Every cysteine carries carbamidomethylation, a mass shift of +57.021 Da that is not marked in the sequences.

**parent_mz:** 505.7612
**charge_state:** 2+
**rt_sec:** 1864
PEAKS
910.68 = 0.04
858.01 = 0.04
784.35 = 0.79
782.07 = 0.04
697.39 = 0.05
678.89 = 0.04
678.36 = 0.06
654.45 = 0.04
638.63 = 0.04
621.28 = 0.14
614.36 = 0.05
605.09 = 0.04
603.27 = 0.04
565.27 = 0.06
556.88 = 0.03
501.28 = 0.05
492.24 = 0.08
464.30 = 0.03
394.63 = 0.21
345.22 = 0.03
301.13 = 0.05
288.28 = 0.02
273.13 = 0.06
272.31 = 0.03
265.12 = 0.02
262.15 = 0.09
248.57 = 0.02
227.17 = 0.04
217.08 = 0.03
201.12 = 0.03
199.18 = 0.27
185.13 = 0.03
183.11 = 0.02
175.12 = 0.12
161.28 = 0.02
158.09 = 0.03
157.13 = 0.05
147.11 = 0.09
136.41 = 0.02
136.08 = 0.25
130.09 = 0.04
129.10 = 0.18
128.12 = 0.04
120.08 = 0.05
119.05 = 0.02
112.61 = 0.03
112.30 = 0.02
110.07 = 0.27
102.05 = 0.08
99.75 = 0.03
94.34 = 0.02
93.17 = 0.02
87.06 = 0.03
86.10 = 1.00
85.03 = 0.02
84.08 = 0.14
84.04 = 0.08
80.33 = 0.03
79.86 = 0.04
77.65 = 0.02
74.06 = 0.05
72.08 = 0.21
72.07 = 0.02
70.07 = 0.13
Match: LIYETESR - very high
Molecular formula: C44H71N11O16 | Monoisotopic mass: 1009.5080 Da | Share of listed intensity explained: 54% | Cleavages seen: 5 of 7 | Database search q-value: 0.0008 | Precursor neutral mass: 1009.508 Da | Residues the ladder does not order: T5-E6
What each peak is: 74.06 = imm(T), 84.04 = imm(E-H2O), 86.10 = imm(L/I), 102.05 = imm(E), 136.08 = imm(Y), 158.09 = y1-NH3, 175.12 = y1, 199.18 = a2, 217.08 = int ES, 227.17 = b2, 262.15 = y2, 492.24 = y4, 603.27 = y5-H2O, 621.28 = y5, 784.35 = y6

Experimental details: The sample derives from Schistosoma mansoni. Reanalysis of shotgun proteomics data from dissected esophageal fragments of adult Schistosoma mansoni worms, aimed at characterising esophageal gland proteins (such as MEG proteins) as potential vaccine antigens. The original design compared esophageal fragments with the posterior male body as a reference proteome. The sample: material: esophageal fragment of adult worm; time: adult, 45 days after mouse infection. Protease for the digest: trypsin. These spectra were measured on Q Exactive HF.